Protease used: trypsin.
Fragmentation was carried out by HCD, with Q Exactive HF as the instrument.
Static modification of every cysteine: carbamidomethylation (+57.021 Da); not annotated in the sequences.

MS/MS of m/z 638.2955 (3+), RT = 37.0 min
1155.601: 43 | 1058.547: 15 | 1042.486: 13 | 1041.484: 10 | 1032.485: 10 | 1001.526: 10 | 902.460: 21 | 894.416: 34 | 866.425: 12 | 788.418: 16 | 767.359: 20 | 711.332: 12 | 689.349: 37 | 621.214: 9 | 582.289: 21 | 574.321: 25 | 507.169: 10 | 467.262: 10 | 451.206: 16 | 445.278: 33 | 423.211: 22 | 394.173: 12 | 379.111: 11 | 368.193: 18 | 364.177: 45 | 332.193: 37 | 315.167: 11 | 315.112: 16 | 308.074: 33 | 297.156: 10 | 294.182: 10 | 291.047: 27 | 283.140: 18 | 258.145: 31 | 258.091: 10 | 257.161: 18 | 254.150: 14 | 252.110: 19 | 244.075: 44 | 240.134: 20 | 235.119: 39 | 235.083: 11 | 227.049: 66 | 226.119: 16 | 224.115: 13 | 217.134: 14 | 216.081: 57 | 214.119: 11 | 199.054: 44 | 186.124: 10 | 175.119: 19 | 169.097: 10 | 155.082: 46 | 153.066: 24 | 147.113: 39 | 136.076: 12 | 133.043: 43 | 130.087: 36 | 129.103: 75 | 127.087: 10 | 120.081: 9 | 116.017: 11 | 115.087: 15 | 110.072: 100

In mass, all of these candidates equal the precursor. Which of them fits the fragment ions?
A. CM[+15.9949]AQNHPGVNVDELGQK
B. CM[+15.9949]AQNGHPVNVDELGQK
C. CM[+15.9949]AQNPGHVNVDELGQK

Best fit: A
Matches among the b and y ions: 14 for A, 12 for B and 12 for C.

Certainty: secure, 99%
Explained peaks: 147.11: y1 | 332.19: y3 | 445.28: y4 | 574.32: y5 | 689.35: y6 | 788.42: y7 | 902.46: y8 | 1001.53: y9 | 1058.55: y10 | 1155.60: y11 | 308.07: b2 | 379.11: b3 | 507.17: b4 | 621.21: b5 | 129.10: y1-H2O | 130.09: y1-NH3 | 257.16: y2-H2O | 258.15: y2-NH3 | 315.17: y3-NH3 | 244.08: b2-CH4SO | 315.11: b3-CH4SO | 133.04: a1 | 254.15: internal-PGV | 368.19: internal-PGVN | 451.21: internal-AQNH | 467.26: internal-PGVNV | 582.29: internal-PGVNVD | 110.07: H immonium